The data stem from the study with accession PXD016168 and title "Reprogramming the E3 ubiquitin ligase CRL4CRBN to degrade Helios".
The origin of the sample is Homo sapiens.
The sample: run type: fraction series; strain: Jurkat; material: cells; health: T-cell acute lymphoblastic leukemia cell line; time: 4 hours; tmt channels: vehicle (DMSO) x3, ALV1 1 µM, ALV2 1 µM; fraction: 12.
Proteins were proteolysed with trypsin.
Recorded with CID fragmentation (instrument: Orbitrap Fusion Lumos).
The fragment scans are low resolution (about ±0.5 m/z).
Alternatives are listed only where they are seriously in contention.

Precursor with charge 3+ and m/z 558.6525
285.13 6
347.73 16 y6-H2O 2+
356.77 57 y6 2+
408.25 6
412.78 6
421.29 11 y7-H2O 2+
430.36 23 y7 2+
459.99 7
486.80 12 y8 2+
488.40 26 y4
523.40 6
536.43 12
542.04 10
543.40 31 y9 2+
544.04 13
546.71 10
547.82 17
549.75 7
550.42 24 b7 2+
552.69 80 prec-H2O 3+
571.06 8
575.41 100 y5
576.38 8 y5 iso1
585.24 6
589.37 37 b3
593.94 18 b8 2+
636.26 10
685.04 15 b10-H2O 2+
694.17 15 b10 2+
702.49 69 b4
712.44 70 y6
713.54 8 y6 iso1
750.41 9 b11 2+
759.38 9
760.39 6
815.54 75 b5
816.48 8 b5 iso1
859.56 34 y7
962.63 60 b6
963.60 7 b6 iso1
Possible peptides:
  (+229.16)-ETEILFHSSLLR (high, 99%)
PTMs: a TMT 6/10/11-plex tag on the N-terminus | Error: +0.3 ppm | Matched intensity: 86% | Cleavages seen: 8 of 11 | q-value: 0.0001 | Protein match: Nucleolar protein 6 (NOL6, Q9H6R4) | Organism: Homo sapiens | Order not shown by the fragments: E1-E3, S9-L10